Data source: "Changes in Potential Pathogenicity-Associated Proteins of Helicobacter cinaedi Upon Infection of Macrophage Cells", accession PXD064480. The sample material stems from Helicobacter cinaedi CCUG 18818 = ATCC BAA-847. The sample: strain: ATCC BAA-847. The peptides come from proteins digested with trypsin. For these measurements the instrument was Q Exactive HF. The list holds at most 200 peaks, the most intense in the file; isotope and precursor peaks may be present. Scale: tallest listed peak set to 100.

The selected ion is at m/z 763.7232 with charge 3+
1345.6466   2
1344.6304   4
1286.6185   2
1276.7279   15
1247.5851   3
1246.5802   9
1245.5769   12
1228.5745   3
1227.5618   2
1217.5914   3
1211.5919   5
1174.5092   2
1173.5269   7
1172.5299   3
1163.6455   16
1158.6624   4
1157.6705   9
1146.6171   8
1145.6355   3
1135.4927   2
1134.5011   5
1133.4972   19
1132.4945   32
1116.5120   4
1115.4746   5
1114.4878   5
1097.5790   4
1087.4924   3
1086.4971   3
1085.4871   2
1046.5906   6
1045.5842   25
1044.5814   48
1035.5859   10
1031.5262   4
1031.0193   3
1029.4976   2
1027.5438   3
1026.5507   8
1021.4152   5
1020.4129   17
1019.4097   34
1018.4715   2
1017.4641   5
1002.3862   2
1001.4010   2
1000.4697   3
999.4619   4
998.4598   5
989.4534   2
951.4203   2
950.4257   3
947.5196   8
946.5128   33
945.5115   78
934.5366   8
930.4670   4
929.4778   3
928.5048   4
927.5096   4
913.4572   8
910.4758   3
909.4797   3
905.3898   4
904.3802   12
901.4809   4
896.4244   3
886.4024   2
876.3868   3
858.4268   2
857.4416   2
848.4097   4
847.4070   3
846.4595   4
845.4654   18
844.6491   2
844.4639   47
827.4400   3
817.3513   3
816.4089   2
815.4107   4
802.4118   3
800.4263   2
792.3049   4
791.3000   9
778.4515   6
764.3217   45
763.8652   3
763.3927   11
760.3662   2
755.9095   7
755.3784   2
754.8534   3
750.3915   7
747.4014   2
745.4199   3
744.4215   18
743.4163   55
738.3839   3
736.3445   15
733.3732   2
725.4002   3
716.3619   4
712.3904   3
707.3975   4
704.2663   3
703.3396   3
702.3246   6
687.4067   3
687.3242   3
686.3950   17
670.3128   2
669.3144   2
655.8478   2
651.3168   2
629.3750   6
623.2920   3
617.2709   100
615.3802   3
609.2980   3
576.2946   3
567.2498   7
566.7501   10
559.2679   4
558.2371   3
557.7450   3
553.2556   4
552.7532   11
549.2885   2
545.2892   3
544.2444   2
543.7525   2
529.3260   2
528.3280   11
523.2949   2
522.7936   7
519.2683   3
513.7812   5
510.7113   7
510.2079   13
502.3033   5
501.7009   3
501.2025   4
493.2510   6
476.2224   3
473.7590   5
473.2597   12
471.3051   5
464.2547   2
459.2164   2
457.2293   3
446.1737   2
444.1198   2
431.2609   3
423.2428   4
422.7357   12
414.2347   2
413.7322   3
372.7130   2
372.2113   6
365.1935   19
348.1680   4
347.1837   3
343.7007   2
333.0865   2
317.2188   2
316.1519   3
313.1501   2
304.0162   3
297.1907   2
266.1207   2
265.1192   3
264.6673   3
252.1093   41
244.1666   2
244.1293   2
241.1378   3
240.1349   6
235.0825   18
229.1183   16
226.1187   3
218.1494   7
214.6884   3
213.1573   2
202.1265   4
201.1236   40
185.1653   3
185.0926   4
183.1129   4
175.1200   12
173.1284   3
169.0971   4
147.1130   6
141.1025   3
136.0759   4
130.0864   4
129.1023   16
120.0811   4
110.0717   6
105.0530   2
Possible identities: {"DLSDKQGC[Carbamidomethyl]DLIVTTGGTGPAKR": "confident, 99%"}
Precursor error: +2.1 ppm | Share of listed intensity explained: 53% | Cleavages seen: 16 of 21 | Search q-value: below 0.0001 | Neutral mass: 2288.148 Da
What each peak is: 175.12 (y1+) | 471.31 (y4+) | 528.33 (y5+) | 264.67 (y5++) | 629.38 (y6+) | 686.40 (y7+) | 343.70 (y7++) | 743.42 (y8+) | 372.21 (y8++) | 844.46 (y9+) | 422.74 (y9++) | 945.51 (y10+) | 473.26 (y10++) | 1044.58 (y11+) | 522.79 (y11++) | 1157.67 (y12+) | 1031.02 (y20++) | 229.12 (b2+) | 316.15 (b3+) | 559.27 (b5+) | 687.32 (b6+) | 904.38 (b8+) | 1019.41 (b9+) | 510.21 (b9++) | 1132.49 (b10+) | 566.75 (b10++) | 1245.58 (b11+) | 623.29 (b11++) | 725.40 (y8-H2O+) | 827.44 (y9-NH3+) | 413.73 (y9-H2O++) | 927.51 (y10-H2O+) | 464.25 (y10-H2O++) | 857.44 (y17-NH3++) | 669.31 (b6-H2O+) | 1001.40 (b9-H2O+) | 1002.39 (b9-NH3+) | 501.20 (b9-H2O++) | 1114.49 (b10-H2O+) | 1115.47 (b10-NH3+) | 557.75 (b10-H2O++) | 558.24 (b10-NH3++) | 1227.56 (b11-H2O+) | 201.12 (a2+) | 876.39 (a8+) | 1217.59 (a11+) | 141.10 (internal PA-CO) | 169.10 (internal PA) | 226.12 (internal GPA) | 244.13 (internal DK) | 297.19 (internal PAK) | 313.15 (internal GTGP) | 333.09 (internal GC[Carbamidomethyl]D) | 446.17 (internal GC[Carbamidomethyl]DL) | 459.22 (internal SDKQ) | 202.13 (a2+ 13C) | 372.71 (y8++ 13C) | 414.23 (y9-H2O++ 13C) | 473.76 (y10++ 13C) | 501.70 (b9-H2O++ 13C) | 510.71 (b9++ 13C) | 523.29 (y11++ 13C) | 567.25 (b10++ 13C) | 744.42 (y8+ 13C) | 745.42 (y8+ 13C2) | 845.47 (y9+ 13C) | 905.39 (b8+ 13C) | 928.50 (y10-H2O+ 13C) | 946.51 (y10+ 13C) | 947.52 (y10+ 13C2) | 1020.41 (b9+ 13C) | 1021.42 (b9+ 13C2) | 1031.53 (y20++ 13C) | 1045.58 (y11+ 13C) | 1046.59 (y11+ 13C2) | 1133.50 (b10+ 13C) | 1134.50 (b10+ 13C2) | 1228.57 (b11-H2O+ 13C) | 1246.58 (b11+ 13C) | 1247.59 (b11+ 13C2)
Likely co-fragmented peptide: NHIQTGVYLANVAK (2+, m/z 764.42): 147.11 (y1+) | 218.15 (y2+) | 252.11 (b2+) | 317.22 (y3+) | 365.19 (b3+) | 431.26 (y4+) | 493.25 (b4+) | 615.38 (y6+) | 651.32 (b6+) | 750.39 (b7+) | 778.45 (y7+) | 913.46 (b8+) | 934.54 (y9+) | 1035.59 (y10+) | 1097.58 (b10+) | 1163.65 (y11+) | 1276.73 (y12+)